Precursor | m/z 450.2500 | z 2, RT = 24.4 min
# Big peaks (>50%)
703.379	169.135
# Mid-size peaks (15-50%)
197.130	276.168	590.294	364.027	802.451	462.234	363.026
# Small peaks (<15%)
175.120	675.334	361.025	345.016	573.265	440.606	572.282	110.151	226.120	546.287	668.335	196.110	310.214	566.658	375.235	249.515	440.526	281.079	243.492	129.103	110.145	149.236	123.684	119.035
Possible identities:
  PVIQGETR, fairly confident
Modifications: none
Formula: C38H66N12O13
Precursor mass error: -2.0 ppm
Protein's organism: Homo sapiens
Order not shown by the fragments: G5-E6
Fragment annotation: y6 = 703.379, a2 = 169.135, b2 = 197.130, y2 = 276.168, y5 = 590.294, y7 = 802.451, y4 = 462.234, y1 = 175.120, y5-NH3 = 573.265, y5-H2O = 572.282, b3 = 310.214

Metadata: The sample was obtained from Homo sapiens. The enzyme used for digestion was trypsin. Fragmentation type: HCD.